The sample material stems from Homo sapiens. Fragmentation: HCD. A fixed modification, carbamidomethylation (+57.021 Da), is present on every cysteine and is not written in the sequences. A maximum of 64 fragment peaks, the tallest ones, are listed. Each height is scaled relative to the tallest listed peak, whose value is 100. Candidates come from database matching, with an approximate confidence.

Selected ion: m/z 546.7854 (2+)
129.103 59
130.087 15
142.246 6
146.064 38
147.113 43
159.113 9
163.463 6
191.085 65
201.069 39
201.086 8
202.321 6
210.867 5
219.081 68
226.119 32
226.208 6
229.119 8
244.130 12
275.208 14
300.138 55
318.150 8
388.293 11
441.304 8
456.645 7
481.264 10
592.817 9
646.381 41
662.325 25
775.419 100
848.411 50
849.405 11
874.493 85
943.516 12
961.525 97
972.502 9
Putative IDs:
- MSVEEELKK (very strong)
Chemical formula: C46H81N11O17S
Intensity explained: 75%
Bonds covered: 7 of 8
Protein: Disabled homolog 2-interacting protein (DAB2IP, Q5VWQ8)
Organism: Homo sapiens
Neutral mass: 1091.556 Da
Residues the ladder does not order: none
Assigned peaks: [(147.113, "y_1+"), (275.208, "y_2+"), (388.293, "y_3+"), (646.381, "y_5+"), (775.419, "y_6+"), (874.493, "y_7+"), (961.525, "y_8+"), (481.264, "y_8++"), (219.081, "b_2+"), (318.150, "b_3+"), (129.103, "y_1-H2O+"), (130.087, "y_1-NH3+"), (943.516, "y_8-H2O+"), (201.069, "b_2-H2O+"), (300.138, "b_3-H2O+"), (191.085, "a_2+"), (229.119, "internal-VE")]